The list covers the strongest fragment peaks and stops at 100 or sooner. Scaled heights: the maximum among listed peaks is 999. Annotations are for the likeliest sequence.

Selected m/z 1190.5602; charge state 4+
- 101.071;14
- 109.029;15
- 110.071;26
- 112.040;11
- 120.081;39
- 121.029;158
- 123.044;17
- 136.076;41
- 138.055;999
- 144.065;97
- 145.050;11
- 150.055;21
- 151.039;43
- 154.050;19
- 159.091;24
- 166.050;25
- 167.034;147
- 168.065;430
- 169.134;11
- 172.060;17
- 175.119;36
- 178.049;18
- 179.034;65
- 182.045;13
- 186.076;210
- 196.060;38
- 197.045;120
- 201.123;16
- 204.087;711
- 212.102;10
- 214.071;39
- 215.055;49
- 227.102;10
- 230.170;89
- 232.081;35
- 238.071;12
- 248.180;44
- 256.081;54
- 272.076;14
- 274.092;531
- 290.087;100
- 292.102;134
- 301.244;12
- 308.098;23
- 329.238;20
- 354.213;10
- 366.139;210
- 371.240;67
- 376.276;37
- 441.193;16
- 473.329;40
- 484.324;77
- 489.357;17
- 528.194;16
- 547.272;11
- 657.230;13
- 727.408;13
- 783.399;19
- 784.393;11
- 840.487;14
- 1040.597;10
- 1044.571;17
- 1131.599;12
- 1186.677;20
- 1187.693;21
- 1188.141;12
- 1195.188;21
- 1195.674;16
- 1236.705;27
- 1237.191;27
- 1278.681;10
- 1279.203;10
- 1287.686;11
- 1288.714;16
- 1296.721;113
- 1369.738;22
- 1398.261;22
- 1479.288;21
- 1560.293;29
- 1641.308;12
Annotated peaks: 175.12: y1, 371.24: y3, 484.32: y4, 727.41: y6, 840.49: y7, 1040.60: y9, 1288.71: y11, 329.24: b1, 354.21: y3-NH3, 301.24: a1, 138.06: ox HexNAc fragment, 144.07: ox HexNAc fragment, 168.07: ox HexNAc-2H2O, 186.08: ox HexNAc-H2O, 204.09: ox HexNAc, 274.09: ox NeuAc-H2O, 292.10: ox NeuAc, 366.14: ox HexHexNAc, 528.19: ox Hex2HexNAc, 657.23: ox HexHexNAcNeuAc, 1195.19: Y0++, 1296.72: Y1++, 1369.74: Y1+Fuc++, 1398.26: Y2++, 1479.29: Y3++, 1560.29: Y4++, 201.12: int. TV, 101.07: immonium Q, 120.08: immonium F, 230.17: tag ion
Putative peptide: [TMT6plex]-VTNETLTLTFTVLQDIPVR with an N-glycan of about 2368 Da, composition not settled, taking the precursor as the M+2 isotope peak, probability 0.90
Observed mass: 4758.212 Da

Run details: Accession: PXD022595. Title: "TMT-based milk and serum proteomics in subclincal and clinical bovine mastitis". The sample was sourced from Bos taurus. Proteins were cut into peptides with trypsin. MS instrument: Q Exactive.